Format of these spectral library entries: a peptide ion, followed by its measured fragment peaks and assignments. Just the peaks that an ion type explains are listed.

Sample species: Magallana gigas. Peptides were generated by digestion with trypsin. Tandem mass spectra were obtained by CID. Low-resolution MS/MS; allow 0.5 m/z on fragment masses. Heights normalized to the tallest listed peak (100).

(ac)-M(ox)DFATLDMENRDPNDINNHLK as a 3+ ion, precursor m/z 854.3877
452.1	12	b3+
523.2	10	b4+
533.0	53	y9++
606.2	11	b5-H2O+
624.1	6	b5+
725.5	16	y12++
738.5	13	y6+
740.3	13	b12-H2O++
753.4	16	y19+++
791.6	34	y20+++
836.4	20	y7-NH3+
913.2	58	y15++
1020.2	83	y17++
1055.8	86	y18++
1064.5	13	y9+
1065.6	8	y9+ M+1
1129.2	15	y19++
1151.8	11	b19++
1186.9	100	y20++
1208.2	9	b20++
1497.5	19	b12+
1498.5	14	b12+ M+1
Confidence in the match: confident

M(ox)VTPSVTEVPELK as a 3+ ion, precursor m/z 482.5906
247.2	11	b2+
260.4	32	y2+
348.2	11	b3+
366.7	41	b7++
408.5	100	y7++
422.2	90	b8-H2O++
431.2	57	b8++
584.8	27	b11-H2O++
585.4	87	y5+
591.3	32	y11-H2O++
631.5	58	b6+
714.4	45	y6+
732.6	13	b7+
815.3	14	y7+
861.4	82	b8+
Confidence in the match: confident

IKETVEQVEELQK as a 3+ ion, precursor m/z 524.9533
373.3	12	y6++
414.8	26	b7++
437.4	20	y7++
464.3	24	b8++
472.4	7	b4+
500.4	6	y4-NH3+
502.0	21	y8++
571.4	20	b5+
641.0	8	b11-H2O++
646.4	100	y5+
666.5	15	y11++
700.4	17	b6+
713.8	39	b12++
730.5	12	y12++
745.5	43	y6+
828.5	15	b7+
873.7	7	y7+
Confidence in the match: confident

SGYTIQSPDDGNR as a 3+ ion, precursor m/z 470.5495
337.3	70	y6++
369.2	34	b7++
380.8	100	y7++
391.2	8	b4-H2O+
444.7	34	y8++
501.3	11	y9++
504.3	16	b5-H2O+
522.3	14	b5+
542.8	20	y10-H2O++
551.9	16	y10++
650.4	24	b6+
673.3	36	y6+
737.3	14	b7+
760.4	17	y7+
Confidence in the match: confident

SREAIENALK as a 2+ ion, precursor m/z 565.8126
227.1	8	b2-NH3+
436.3	32	b8++
445.3	18	y4+
529.4	8	a5+
686.5	44	b6+
758.5	11	y7+
800.6	16	b7+
871.4	82	b8+
872.5	30	b8+ M+1
887.5	14	y8+
956.6	9	a9+
966.5	6	b9-H2O+
984.6	100	b9+
985.5	31	b9+ M+1
Confidence in the match: confident

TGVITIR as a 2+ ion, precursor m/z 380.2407
159.1	8	b2+
240.2	2	b3-H2O+
258.1	22	b3+
288.2	4	y2+
301.2	6	y5++
343.2	3	a4+
389.4	27	y3+
502.4	100	y4+
601.5	20	y5+
Confidence in the match: confident